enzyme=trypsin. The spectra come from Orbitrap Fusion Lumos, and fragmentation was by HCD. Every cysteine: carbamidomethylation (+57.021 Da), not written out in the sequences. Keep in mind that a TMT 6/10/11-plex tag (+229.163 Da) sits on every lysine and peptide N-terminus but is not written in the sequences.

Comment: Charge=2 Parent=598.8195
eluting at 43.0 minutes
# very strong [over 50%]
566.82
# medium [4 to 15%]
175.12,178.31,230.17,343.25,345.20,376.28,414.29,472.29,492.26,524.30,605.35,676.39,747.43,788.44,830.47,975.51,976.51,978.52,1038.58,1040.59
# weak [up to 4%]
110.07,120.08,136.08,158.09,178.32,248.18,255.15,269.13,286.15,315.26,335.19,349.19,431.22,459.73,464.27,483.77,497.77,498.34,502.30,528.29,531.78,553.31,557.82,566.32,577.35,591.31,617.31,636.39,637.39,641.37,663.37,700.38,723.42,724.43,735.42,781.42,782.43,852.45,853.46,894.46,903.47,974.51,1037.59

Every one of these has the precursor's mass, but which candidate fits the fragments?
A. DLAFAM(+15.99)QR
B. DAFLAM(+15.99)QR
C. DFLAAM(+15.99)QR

Candidate C, DFLAAM(+15.99)QR. Matches (b and y ions) = 6 for A, 6 for B and 8 for C.

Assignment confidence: 99%
Annotation: 120.08: imm. F | 158.09: y1-NH3 | 175.12: y1 | 230.17: intact tag | 286.15: y2-NH3 | 345.20: b1 | 464.27: a2 | 492.26: b2 | 528.29: y5-CH4SO | 566.82: precursor-CH4SO(2+) | 577.35: a3 | 605.35: b3 | 641.37: y6-CH4SO | 676.39: b4 | 747.43: b5 | 788.44: y7-CH4SO | 830.47: b6-CH4SO | 852.45: y7 | 894.46: b6